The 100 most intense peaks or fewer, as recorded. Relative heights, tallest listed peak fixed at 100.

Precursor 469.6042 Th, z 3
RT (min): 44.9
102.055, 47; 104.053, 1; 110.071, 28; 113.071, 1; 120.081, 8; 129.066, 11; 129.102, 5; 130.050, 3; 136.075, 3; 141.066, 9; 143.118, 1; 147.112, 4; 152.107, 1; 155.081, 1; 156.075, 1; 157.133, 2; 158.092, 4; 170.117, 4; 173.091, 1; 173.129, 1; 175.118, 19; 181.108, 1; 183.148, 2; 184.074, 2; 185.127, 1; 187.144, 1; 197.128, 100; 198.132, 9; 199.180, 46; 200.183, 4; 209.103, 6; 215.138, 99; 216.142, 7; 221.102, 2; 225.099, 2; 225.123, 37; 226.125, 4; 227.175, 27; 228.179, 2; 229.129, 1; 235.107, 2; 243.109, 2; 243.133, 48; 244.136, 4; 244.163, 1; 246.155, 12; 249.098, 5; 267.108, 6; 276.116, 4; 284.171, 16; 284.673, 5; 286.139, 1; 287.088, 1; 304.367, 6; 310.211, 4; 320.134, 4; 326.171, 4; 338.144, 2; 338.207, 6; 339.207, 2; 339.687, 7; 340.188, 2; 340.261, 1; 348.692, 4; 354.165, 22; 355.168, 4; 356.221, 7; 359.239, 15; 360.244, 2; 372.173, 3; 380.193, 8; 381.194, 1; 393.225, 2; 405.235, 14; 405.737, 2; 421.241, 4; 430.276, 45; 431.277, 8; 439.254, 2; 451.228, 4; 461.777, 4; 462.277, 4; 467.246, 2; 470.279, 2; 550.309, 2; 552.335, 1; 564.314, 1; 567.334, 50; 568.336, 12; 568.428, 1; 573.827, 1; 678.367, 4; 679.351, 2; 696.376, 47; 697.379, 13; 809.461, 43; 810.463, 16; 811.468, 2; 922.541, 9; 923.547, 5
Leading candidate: ELELLLEHALAR (99%)
Elemental formula: C63H107N17O19
Monoisotopic mass: 1405.7929 Da
Error: -1.5 ppm
Bonds covered: 10 of 11
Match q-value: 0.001
Source protein: Selenoprotein O (PCOR1329_LOCUS45659, A0ABN9U719)
Observed mass: 1405.791 Da
Order not fixed by the main ion series: E1-L2
Peak annotations: a2 at 215.138, y5 at 567.334, b2 at 243.133, a1 at 102.055, y6 at 696.376, internal LL-CO at 199.180, y4 at 430.276, y7 at 809.461, b2-H2O at 225.123, imm. H at 110.071, internal LL at 227.175, b3-H2O at 354.165, y1 at 175.118, y5++ at 284.171, y7 isotope at 810.463, y3 at 359.239, y7++ at 405.235, y6 isotope at 697.379, y2 at 246.155, y5 isotope at 568.336, y8 at 922.541, internal LEH at 380.193, y4 isotope at 431.277, a2 isotope at 216.142, y6-H2O++ at 339.687, internal HA at 209.103, internal EH at 267.108, internal EH-H2O at 249.098, y8 isotope at 923.547, y5++ isotope at 284.673, b2 isotope at 244.136, y6-H2O at 678.367, y8++ at 461.777, internal LL-CO isotope at 200.183, y1-NH3 at 158.092, y6++ at 348.692, y8++ isotope at 462.277, b3-H2O isotope at 355.168, b2-H2O isotope at 226.125, internal LEHA at 451.228, internal EHA-H2O at 320.134, b3 at 372.173, y3 isotope at 360.244, y5-NH3 at 550.309, internal AL-CO at 157.133, b4-H2O at 467.246, y7 2nd isotope at 811.468, internal EHA at 338.144, internal LL isotope at 228.179, y7++ isotope at 405.737, y6-H2O++ isotope at 340.188, internal HALA at 393.225, y6-NH3 at 679.351, internal AL at 185.127, y2-NH3 at 229.129, internal LEH isotope at 381.194, internal HA-CO at 181.108, internal LLL at 340.261

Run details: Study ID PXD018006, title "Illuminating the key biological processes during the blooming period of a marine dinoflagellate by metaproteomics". The sample was obtained from Prorocentrum donghaiense. Trypsin digestion, Strata-X C18 desalting, high-pH reversed-phase fractionation into 10 fractions, each analysed twice by nano-LC-MS/MS on a Q Exactive HF, data-dependent top-30 acquisition, label-free. Proteolysis was carried out with trypsin. Measured on Q Exactive HF (HCD).